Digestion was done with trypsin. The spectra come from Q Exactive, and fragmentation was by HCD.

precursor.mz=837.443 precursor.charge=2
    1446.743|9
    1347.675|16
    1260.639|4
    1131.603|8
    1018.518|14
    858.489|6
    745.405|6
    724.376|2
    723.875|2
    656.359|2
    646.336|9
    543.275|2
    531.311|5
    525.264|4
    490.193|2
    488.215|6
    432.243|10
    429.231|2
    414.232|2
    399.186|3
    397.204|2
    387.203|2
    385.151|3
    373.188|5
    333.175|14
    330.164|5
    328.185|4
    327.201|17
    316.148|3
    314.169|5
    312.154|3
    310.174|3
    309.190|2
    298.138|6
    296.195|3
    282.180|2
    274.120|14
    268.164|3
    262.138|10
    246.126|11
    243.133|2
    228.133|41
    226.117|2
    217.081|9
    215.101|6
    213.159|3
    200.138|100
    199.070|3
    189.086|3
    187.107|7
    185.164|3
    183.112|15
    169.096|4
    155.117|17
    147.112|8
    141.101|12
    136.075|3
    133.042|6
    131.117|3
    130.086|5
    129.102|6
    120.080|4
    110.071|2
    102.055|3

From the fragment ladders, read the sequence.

The precursor ion at m/z 837.443 carries charge 2+, so its neutral mass is 1672.871 Da.

With water plus a proton (19.018) as the starting point, the y ladder from the C-terminus reads:
y1 147.112: +128.094 = K
y2 262.138: +115.026 = D
y3 333.175: +71.037 = A
y4 432.243: +99.068 = V
y5 531.311: +99.068 = V
y6 646.336: +115.025 = D
y7 745.405: +99.069 = V
y8 858.489: +113.084 = L/I
y9 1018.518: +160.029 = C(+57.02)
y10 1131.603: +113.085 = L/I
y11 1260.639: +129.036 = E
y12 1347.675: +87.036 = S
y13 1446.743: +99.068 = V
From the last y ion up to MH+: 227.14 = tentatively A + R, or L/I + N, or Q + V, order unknown

b series, N-terminal residue first, counted from a proton (1.007):
b2 228.133: +227.126 = tentatively A + R, or L/I + N, or Q + V, order unknown
b3 327.201: +99.068 = V
b4 414.232: +87.031 = S
b5 543.275: +129.043 = E
b6 656.359: +113.084 = L/I

Partial sequence: <gap 227.126>VSELC[+57.0215]LVDVVADK. Any L could be I.

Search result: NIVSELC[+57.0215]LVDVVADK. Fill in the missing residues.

227.126 = NI (calculated 227.127)
Whole peptide: calculated 1672.871 Da, measured 1672.871.

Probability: 99%
Ion assignments: 200.138 (a2), 228.133 (b2), 327.201 (b3), 1347.675 (y12), 1018.518 (y9), 333.175 (y3), 274.120 (LC[+57.0215] internal), 246.126 (LC[+57.0215]-CO internal), 262.138 (y2), 432.243 (y4), 217.081 (SE internal), 1446.743 (y13), 646.336 (y6), 1131.603 (y10), 147.112 (y1), 187.107 (VS internal), 745.405 (y7), 133.042 (immonium C(cam)), 858.489 (y8), 129.102 (y1-H2O), 488.215 (C[+57.0215]LVD internal), 215.101 (VD internal), 373.188 (C[+57.0215]LV internal), 314.169 (VDV internal), 130.086 (y1-NH3), 330.164 (SEL internal), 531.311 (y5), 169.096 (VS-H2O internal), 525.264 (b5-H2O), 1260.639 (y11), 328.185 (LVD internal), 185.164 (IV-CO internal), 102.055 (immonium E), 310.174 (b3-NH3), 189.086 (SE-CO internal), 312.154 (SEL-H2O internal), 316.148 (y3-NH3), 199.070 (SE-H2O internal), 213.159 (IV internal), 724.376 (y13(2+)+i), 723.875 (y13(2+)), 490.193 (SELC[+57.0215] internal), 656.359 (b6), 243.133 (EL internal), 309.190 (b3-H2O), 387.203 (LC[+57.0215]L internal), 429.231 (IVSE internal), 543.275 (b5), 397.204 (b4-NH3), 414.232 (b4)